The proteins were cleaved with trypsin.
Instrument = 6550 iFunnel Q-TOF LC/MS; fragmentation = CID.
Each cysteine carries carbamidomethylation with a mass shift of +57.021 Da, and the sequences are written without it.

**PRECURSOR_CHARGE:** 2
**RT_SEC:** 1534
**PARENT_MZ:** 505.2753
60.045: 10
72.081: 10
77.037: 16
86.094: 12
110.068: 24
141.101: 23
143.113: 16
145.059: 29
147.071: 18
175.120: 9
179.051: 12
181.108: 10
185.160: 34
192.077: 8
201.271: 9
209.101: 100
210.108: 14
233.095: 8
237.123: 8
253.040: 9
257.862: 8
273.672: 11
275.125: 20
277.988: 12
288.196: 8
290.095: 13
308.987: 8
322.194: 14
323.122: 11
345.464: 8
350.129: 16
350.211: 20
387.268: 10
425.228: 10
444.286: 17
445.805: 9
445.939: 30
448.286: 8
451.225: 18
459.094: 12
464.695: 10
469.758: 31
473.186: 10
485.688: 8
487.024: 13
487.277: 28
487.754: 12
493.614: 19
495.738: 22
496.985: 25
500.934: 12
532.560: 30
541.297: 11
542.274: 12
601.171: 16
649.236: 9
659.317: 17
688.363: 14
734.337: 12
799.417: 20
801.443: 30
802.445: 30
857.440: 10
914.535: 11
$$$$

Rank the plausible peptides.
{"AHLEN[Deamidated]GVLR": "near certain"}

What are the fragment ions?
72.08: V immonium
86.09: L/I immonium
175.12: y1
181.11: a2
209.10: b2
322.19: b3
387.27: y3
444.29: y4
451.23: b4
469.76: y8(2+)
688.36: y6
801.44: y7
802.45: y7+i

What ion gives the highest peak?
The signal at m/z 209.101 is annotated b2: the first 2 residues (AH), charge 1+.

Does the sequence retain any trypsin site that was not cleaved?
Missed sites: 0.